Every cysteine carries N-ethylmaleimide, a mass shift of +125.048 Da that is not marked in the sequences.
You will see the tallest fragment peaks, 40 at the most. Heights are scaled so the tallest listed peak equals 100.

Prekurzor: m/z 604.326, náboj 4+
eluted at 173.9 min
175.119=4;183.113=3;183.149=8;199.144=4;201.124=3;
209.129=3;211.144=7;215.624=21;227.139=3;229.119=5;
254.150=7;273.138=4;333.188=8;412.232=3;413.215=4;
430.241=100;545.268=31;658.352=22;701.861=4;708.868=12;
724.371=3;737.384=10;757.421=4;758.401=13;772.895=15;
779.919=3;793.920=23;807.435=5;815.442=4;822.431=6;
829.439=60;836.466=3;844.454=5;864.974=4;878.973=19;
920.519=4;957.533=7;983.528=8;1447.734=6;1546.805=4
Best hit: LPPKQENLPHFDVAAVLDPASR (confidence 99%)
Modified residues: none | Elemental formula: C109H172N30O32 | Calculated mass: 2413.2754 Da | Matched intensity: 78% | Bond coverage: 12 of 21 | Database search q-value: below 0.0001 | Protein: UDP-glucose:glycoprotein glucosyltransferase (Uggt, Q09332) | Protein's organism: Drosophila melanogaster | Precursor neutral mass: 2413.275 Da | Order taken from the database: L1-P2, P3-N7, P9-D12, A20-S21
Annotation: 175.12 y1, 183.15 a2, 201.12 int(LD-CO), 211.14 b2, 215.62 y4^2, 229.12 int(LD), 273.14 y5^2, 333.19 y3, 412.23 y4-H2O, 413.22 y4-NH3, 430.24 y4, 545.27 y5, 658.35 y6, 708.87 b12^2, 757.42 y7, 758.40 b13^2, 793.92 b14^2, 807.44 b7, 829.44 b15^2, 878.97 b16^2, 920.52 b8

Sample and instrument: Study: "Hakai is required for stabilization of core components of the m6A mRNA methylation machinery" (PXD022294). This sample is of Drosophila melanogaster origin. Protease for the digest: trypsin. Data were collected with HCD fragmentation on Q Exactive Plus.